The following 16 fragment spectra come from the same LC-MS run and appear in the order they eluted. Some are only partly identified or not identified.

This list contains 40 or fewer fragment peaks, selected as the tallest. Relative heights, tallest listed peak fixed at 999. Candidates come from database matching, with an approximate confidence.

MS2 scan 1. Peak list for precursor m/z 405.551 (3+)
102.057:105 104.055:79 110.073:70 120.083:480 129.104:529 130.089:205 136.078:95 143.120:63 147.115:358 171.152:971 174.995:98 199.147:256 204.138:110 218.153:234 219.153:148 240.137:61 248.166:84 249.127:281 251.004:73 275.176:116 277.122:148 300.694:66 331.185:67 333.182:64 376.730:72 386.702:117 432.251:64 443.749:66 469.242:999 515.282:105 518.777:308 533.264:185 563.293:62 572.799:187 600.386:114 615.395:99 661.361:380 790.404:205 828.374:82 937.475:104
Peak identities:
- y1, 147.115
- y2, 218.153
- y7, 615.395
- y8^2, 376.730
- y11^2, 515.282
- y1-H2O, 129.104
- y1-NH3, 130.089
- imm H, 110.073
- imm Y, 136.078
Peptide candidates: {"ANGYGHGAVAVAK": 0.90}

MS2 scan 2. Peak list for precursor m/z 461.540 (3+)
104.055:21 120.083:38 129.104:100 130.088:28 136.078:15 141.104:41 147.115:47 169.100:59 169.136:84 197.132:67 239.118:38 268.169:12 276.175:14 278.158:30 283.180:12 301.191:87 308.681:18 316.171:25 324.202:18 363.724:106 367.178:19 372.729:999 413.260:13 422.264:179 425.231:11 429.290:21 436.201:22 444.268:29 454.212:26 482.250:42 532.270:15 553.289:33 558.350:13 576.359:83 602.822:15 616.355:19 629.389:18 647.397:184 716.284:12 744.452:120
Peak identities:
- y1, 147.115
- y2, 278.158
- y3, 425.231
- y4, 482.250
- y5, 553.289
- b2, 239.118
- b3, 367.178
- b4, 454.212
- b6, 716.284
- y1-H2O, 129.104
- y1-NH3, 130.088
- b4-H2O, 436.201
- imm M, 104.055
- imm F, 120.083
Peptide candidates: {"THQSM[+15.9949]DNAGFMK": 0.90}

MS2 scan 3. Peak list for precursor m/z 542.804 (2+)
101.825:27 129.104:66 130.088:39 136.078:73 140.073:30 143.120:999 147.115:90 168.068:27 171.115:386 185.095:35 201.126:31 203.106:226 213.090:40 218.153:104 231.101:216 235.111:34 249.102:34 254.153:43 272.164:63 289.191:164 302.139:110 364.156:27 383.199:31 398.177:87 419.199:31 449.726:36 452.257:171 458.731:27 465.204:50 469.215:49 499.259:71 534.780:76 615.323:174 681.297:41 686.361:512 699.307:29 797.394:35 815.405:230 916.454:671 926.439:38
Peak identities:
- y1, 147.115
- y1-NH3, 130.088
- b2-NH3, 249.102
Peptide candidates: {"QHIIEGLM[+15.9949]K": 0.60}

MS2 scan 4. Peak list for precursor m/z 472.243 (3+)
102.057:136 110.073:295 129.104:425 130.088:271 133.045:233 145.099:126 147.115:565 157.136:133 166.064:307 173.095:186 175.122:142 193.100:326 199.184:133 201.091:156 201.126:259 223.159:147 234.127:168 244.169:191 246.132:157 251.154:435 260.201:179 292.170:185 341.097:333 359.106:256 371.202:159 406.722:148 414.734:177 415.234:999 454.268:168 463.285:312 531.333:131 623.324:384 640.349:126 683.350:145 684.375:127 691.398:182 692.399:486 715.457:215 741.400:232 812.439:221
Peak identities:
- y1, 147.115
- y5, 640.349
- y6, 741.400
- y6^2, 371.202
- y7, 812.439
- y7^2, 406.722
- y1-H2O, 129.104
- y1-NH3, 130.088
- y5-NH3, 623.324
- b3-H2O, 359.106
- a1, 102.057
- imm H, 110.073
- imm C(cam), 133.045
Peptide candidates: {"ESC[+57.0215]LLATEQHVK": 0.90}

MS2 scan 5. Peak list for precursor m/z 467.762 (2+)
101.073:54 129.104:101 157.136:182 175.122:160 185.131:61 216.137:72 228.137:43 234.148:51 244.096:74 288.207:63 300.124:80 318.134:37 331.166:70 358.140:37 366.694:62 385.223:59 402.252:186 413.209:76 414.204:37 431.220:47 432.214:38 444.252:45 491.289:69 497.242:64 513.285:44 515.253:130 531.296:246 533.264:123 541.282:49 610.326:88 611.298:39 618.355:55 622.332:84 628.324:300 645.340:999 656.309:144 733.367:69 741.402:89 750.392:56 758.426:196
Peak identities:
- y2, 234.148
- y5, 491.289
- y6, 622.332
- y7, 750.392
- b2, 185.131
- y1-H2O, 129.104
- y2-H2O, 216.137
- y7-NH3, 733.367
- y7-H2O^2, 366.694
- a2, 157.136
- imm Q, 101.073
Peptide candidates: {"ALQMGSISK": 0.99}

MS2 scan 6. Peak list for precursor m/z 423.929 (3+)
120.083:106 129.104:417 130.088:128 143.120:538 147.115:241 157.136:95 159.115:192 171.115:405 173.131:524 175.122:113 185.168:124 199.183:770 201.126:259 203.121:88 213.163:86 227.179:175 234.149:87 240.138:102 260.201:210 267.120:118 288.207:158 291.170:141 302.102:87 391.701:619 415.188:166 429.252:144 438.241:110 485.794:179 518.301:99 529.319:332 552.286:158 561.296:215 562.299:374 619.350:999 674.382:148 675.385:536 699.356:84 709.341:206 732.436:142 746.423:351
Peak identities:
- y1, 175.122
- y5, 529.319
- y8^2, 429.252
- y9^2, 485.794
- b2, 201.126
- a2, 173.131
Peptide candidates: {"SLVLAEKPSVAR": 0.90}
Probable second peptide in the scan: M[+15.9949]FNFGSK (2+, m/z 423.70): y1 147.115, y2 234.149, y3 291.170, y4 438.241, y5 552.286, y6 699.356

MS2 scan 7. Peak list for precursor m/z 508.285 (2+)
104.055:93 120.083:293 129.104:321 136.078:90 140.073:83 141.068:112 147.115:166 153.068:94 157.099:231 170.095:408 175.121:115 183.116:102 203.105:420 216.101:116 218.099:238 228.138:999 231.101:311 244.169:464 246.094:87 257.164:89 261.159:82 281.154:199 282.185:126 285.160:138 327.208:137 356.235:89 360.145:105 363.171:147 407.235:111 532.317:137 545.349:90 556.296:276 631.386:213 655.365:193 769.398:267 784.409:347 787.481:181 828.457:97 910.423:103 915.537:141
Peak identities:
- y1, 175.121
- y5, 545.349
Peptide candidates: {"QNDIVTGLR": 0.55}

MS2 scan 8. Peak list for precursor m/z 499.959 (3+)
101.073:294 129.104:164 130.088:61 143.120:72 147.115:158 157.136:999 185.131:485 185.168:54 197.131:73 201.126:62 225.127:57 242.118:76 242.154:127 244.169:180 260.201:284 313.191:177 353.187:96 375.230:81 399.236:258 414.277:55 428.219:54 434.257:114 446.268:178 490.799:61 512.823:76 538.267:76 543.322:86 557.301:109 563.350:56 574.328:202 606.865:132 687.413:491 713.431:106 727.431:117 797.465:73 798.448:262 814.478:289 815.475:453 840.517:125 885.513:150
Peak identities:
- y1, 147.115
- y7, 727.431
- y8, 840.517
- y10^2, 512.823
- y11^2, 563.350
- y12^2, 606.865
- y1-H2O, 129.104
- y1-NH3, 130.088
Peptide candidates: {"DGLSTAIIGRPNVGK": 0.90}
Probable second peptide in the scan: ALQLQADLK (2+, m/z 500.30): b2 185.131, y2 260.201, b3 313.191, y3 375.230, y4 446.268, y5 574.328, y6 687.413, y7 815.475

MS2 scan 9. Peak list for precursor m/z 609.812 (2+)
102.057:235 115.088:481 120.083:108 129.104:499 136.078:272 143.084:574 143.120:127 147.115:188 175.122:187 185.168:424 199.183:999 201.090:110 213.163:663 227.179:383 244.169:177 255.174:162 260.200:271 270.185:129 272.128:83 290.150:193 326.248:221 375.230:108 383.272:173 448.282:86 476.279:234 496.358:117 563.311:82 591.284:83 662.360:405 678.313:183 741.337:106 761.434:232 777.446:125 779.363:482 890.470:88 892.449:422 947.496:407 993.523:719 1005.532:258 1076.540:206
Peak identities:
- y1, 147.115
- y2, 260.200
- y3, 375.230
- y4, 476.279
- y5, 662.360
- y6, 761.434
- y7, 890.470
- y8, 947.496
- y9, 1076.540
- b2, 143.084
- b3, 272.128
- y1-H2O, 129.104
- a2, 115.088
- imm E, 102.057
Peptide candidates: {"AAEGEVWTDLK": 0.99}
Probable second peptide in the scan: VLILTSSVDDR (2+, m/z 609.35): y1 175.122, b2 213.163, y2 290.150, b3 326.248, y5 591.284, y6 678.313, y7 779.363, y8 892.449, y9 1005.532

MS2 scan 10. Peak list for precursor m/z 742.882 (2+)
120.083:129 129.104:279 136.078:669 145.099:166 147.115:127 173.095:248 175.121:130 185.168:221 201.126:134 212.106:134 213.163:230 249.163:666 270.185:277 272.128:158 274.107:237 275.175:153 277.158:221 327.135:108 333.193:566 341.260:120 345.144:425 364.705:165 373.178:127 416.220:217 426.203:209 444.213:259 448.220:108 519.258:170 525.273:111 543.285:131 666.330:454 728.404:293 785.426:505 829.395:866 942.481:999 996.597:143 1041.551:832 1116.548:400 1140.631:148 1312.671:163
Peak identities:
- y1, 175.121
- y3, 333.193
- y4, 448.220
- y5, 519.258
- y6, 666.330
- y7, 829.395
- y8, 942.481
- y9, 1041.551
- y10, 1140.631
- y12, 1312.671
- b2, 173.095
- b4, 345.144
- b5, 444.213
- b6, 543.285
- b3-H2O, 212.106
- b4-H2O, 327.135
- b5-H2O, 426.203
- b6-H2O, 525.273
- a2, 145.099
- a5, 416.220
- VL-CO internal, 185.168
- VL internal, 213.163
- LY-CO internal, 249.163
- GDV internal, 272.128
- TGD internal, 274.107
- LY internal, 277.158
- TGDV internal, 373.178
- imm F, 120.083
- imm Y, 136.078
Peptide candidates: {"ATGDVVLYFADGTR": 0.99}

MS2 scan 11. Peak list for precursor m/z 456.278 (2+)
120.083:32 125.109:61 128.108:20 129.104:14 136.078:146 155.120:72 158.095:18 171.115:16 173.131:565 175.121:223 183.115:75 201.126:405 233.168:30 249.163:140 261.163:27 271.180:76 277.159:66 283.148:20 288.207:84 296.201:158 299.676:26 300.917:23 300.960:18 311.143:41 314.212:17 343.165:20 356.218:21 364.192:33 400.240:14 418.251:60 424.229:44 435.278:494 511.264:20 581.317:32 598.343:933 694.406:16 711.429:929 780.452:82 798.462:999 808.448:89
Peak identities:
- y1, 175.121
- y2, 288.207
- y3, 435.278
- y4, 598.343
- y4^2, 299.676
- y5, 711.429
- y5^2, 356.218
- y6, 798.462
- b2, 201.126
- b3, 314.212
- y1-NH3, 158.095
- y2-NH3, 271.180
- y3-NH3, 418.251
- y4-NH3, 581.317
- y5-NH3, 694.406
- y6-H2O, 780.452
- b2-H2O, 183.115
- b3-H2O, 296.201
- a2, 173.131
- FI-CO internal, 233.168
- LY-CO internal, 249.163
- FI internal, 261.163
- LY internal, 277.159
- YF-CO internal, 283.148
- YF internal, 311.143
- SLY internal, 364.192
- LYF internal, 424.229
- SLYF internal, 511.264
- imm F, 120.083
- imm Y, 136.078
Peptide candidates: {"LSLYFIR": 0.99}

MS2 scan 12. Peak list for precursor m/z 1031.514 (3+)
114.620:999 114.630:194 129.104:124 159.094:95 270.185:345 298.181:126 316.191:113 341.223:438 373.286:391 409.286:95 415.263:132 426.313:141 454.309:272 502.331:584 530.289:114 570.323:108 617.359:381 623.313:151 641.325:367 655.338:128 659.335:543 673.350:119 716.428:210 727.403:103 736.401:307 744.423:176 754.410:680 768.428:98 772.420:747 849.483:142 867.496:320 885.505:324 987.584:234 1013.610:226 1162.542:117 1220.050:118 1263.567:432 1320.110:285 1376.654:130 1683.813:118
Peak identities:
- y16, 1683.813
- y22^2, 1162.542
- y23^2, 1220.050
- y24^2, 1263.567
- y25^2, 1320.110
- y26^2, 1376.654
- b3, 270.185
- b4, 341.223
- b5, 454.309
- y7-H2O, 772.420
- a2, 129.104
- a5, 426.313
Peptide candidates: {"GVLALLSDSSEAEHPGYTSSDSVAAQEMLK": 0.60}

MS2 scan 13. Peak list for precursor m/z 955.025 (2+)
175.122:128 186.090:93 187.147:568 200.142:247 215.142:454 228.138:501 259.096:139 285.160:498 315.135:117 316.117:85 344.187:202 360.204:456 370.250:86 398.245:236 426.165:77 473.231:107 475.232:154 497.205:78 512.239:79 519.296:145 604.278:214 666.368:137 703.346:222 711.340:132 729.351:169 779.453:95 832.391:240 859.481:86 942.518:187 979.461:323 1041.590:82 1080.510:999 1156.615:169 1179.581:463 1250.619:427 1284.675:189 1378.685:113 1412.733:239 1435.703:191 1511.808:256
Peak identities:
- y1, 175.122
- y5, 519.296
- y6, 666.368
- y7, 779.453
- y8, 942.518
- y9, 1041.590
- y10, 1156.615
- y11, 1284.675
- y12, 1412.733
- y13, 1511.808
- b2, 228.138
- b3, 285.160
- b4, 398.245
- a2, 200.142
- a4, 370.250
Peptide candidates: {"NIGIVQQDVYLFSGTVR": 0.99}
Probable second peptide in the scan: TLEEGQAVTFEVEDGQR (2+, m/z 954.46): b2 215.142, b3 344.187, y3 360.204, b4 473.231, y4 475.232, y5 604.278, y6 703.346, b7 729.351, y7 832.391, y8 979.461, y9 1080.510, y10 1179.581, y11 1250.619, y12 1378.685, y13 1435.703

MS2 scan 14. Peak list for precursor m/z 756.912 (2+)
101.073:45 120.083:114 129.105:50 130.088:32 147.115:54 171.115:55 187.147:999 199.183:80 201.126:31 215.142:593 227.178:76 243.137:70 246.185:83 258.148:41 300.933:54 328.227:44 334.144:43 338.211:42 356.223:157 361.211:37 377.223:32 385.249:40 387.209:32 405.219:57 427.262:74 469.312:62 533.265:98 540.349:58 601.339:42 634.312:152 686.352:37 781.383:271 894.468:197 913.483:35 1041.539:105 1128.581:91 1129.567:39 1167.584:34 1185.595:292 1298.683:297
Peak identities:
- y1, 147.115
- y2, 246.185
- y3, 361.211
- y5, 533.265
- y6, 634.312
- y7, 781.383
- y8, 894.468
- y9, 1041.539
- y10, 1128.581
- y11, 1185.595
- y12, 1298.683
- b2, 215.142
- b3, 328.227
- b4, 385.249
- y1-H2O, 129.105
- y1-NH3, 130.088
- y11-H2O, 1167.584
- b6-H2O, 601.339
- a2, 187.147
- LG internal, 171.115
- IL-CO internal, 199.183
- IL internal, 227.178
- LGS internal, 258.148
- LGSF internal, 405.219
- imm F, 120.083
Peptide candidates: {"TILGSFLFTGDDVK": 0.99}

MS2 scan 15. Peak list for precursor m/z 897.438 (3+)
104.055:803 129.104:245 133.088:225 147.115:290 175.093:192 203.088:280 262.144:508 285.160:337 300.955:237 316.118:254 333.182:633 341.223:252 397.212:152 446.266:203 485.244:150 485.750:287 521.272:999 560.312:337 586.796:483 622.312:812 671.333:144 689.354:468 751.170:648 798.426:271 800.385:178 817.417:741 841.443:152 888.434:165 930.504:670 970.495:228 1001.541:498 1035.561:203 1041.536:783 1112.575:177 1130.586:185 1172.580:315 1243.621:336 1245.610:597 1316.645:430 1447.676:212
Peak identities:
- y1, 147.115
- y2, 262.144
- y3, 333.182
- y4, 446.266
- y5, 560.312
- y6, 689.354
- y7, 817.417
- y8, 930.504
- y9, 1001.541
- y10, 1130.586
- y11, 1245.610
- y12, 1316.645
- b3, 285.160
- b9, 970.495
- b9^2, 485.750
- b10, 1041.536
- b10^2, 521.272
- b11, 1172.580
- b11^2, 586.796
- b12, 1243.621
- b12^2, 622.312
- y1-H2O, 129.104
- y7-NH3, 800.385
- y10-H2O, 1112.575
- AM-CO internal, 175.093
- AM internal, 203.088
- ADE internal, 316.118
- IQEN internal, 485.244
- imm M, 104.055
Peptide candidates: {"NGLAKDELEAMAMADEAIQENIADK": 0.99}

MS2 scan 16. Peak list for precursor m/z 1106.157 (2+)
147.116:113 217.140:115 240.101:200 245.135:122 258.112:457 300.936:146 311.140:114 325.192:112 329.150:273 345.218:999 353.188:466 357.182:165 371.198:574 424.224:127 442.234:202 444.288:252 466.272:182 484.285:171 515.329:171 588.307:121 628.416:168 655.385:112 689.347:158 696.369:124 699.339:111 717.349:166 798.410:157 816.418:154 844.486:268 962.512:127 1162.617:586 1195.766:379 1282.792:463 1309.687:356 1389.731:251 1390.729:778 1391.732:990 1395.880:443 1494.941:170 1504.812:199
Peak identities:
- y1, 147.116
- y3, 345.218
- y4, 444.288
- y5, 515.329
- y6, 628.416
- y12, 1195.766
- y13, 1282.792
- y14, 1395.880
- y15, 1494.941
- b6, 588.307
- b7, 717.349
- b8, 816.418
- b4-H2O, 329.150
- b5-H2O, 442.234
- b7-H2O, 699.339
- b8-H2O, 798.410
- IQE-H2O internal, 353.188
- QEV internal, 357.182
- IQE internal, 371.198
Peptide candidates: {"ATSSIQEVLSGANIVILAVPTK": 0.90}

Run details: Five meat-spoiling bacteria (Brochothrix thermosphacta and four lactic acid bacteria of the genera Carnobacterium and Leuconostoc) were grown in a meat simulation medium under constant aeration with air, 100% N2, 30% CO2/70% O2 or 30% CO2/70% N2. The study asks how oxygen and carbon dioxide reshape each species' proteome, using label-free quantitative proteomics of exponential-phase cells from triplicate cultures. Sample conditions: material: bacterial cells; medium: meat simulation medium; time: exponential growth phase. The sample was digested using trypsin. Recorded with HCD fragmentation (instrument: Q Exactive HF-X).